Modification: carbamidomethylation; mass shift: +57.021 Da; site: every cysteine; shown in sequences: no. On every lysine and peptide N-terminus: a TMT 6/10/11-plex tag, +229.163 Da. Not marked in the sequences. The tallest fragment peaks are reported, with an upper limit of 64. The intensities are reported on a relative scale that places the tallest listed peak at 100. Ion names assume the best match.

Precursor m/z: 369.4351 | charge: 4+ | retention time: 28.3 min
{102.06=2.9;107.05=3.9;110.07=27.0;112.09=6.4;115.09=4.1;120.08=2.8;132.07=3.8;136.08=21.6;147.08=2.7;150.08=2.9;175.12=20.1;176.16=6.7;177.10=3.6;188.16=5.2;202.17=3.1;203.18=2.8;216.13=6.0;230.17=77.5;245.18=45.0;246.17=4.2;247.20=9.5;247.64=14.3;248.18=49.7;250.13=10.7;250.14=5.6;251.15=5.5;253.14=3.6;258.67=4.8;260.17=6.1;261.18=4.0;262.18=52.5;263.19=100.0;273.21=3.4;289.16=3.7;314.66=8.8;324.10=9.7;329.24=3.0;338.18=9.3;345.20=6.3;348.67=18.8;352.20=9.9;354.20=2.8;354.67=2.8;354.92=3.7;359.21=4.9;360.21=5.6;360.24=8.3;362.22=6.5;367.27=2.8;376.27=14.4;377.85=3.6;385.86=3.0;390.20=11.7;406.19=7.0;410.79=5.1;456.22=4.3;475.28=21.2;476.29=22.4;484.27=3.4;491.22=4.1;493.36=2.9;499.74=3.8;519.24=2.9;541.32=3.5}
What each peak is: imm(R-NH3) at 112.09, imm(Y) at 136.08, y1 at 175.12, intact tag at 230.17, y3++ at 247.64, b2++ at 251.15, y2 at 338.18, b1 at 345.20, y5++ at 348.67, b4++ at 390.20, y6++ at 406.19, b2-NH3 at 484.27, b6++ at 491.22
Interpretation: DRYDSDRYR
Confidence: secure
Precursor mass error: -3.4 ppm
Explained intensity: 28%
Bond coverage: 7 of 8
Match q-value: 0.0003
From protein: Eukaryotic translation initiation factor 4B (Eif4b, Q8BGD9)
Protein positions: 226-234
Organism: Mus musculus
Observed mass: 1473.711 Da
Order taken from the database: S5-D6

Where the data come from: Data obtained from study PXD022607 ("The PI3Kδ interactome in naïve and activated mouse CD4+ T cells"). The sample comes from Mus musculus. The sample: material: CD4+ T cell blasts; extract: streptavidin affinity purification; mixed: p110δ-AviTag vs control pull-down, unstimulated vs TCR-stimulated. Protease: trypsin. The instrument was Q Exactive Plus, and the fragmentation method was HCD.